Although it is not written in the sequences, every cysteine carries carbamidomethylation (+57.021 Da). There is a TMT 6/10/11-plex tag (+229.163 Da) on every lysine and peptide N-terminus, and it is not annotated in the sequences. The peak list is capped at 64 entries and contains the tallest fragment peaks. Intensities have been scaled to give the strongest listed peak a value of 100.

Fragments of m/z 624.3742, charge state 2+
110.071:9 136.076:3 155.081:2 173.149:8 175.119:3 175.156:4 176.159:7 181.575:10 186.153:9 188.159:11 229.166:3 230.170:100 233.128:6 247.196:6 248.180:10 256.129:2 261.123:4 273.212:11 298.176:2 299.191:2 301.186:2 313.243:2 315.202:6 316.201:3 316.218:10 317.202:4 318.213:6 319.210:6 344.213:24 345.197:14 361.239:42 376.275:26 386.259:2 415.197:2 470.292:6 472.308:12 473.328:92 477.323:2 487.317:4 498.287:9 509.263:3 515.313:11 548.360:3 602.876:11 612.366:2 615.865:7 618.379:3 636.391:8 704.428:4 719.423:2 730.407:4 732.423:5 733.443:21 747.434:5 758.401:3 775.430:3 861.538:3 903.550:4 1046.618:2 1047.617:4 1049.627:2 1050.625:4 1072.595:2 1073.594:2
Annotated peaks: tag ion = 230.170; y2 = 473.328; y1 = 376.275; b1 = 345.197; y3 = 636.391; prec-17^2+ = 615.865; y6 = 903.550; a1 = 317.202; immonium Y = 136.076; y3-18 = 618.379
Likeliest peptide: DPVAYPK 95%
Modifications: only the fixed ones; Calculated mass: 1246.7327 Da; Precursor error: +0.9 ppm; Intensity explained: 43%; Bond coverage: 4 of 6; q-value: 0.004

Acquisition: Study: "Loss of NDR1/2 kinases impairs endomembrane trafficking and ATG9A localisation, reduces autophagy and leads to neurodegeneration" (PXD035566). In terms of species, the sample is from Mus musculus. The sample: strain: C57BL/6J background; material: hippocampus; time: postnatal day 20; extract: total proteome (phospho-enrichment flow-through), high-pH reversed-phase fraction; tmt mix: 5 control and 5 Ndr1/2 double knockout hippocampi; fraction: high-pH fraction 4. The proteins were cleaved with trypsin. Instrument used: Orbitrap Eclipse. Fragmentation used: HCD.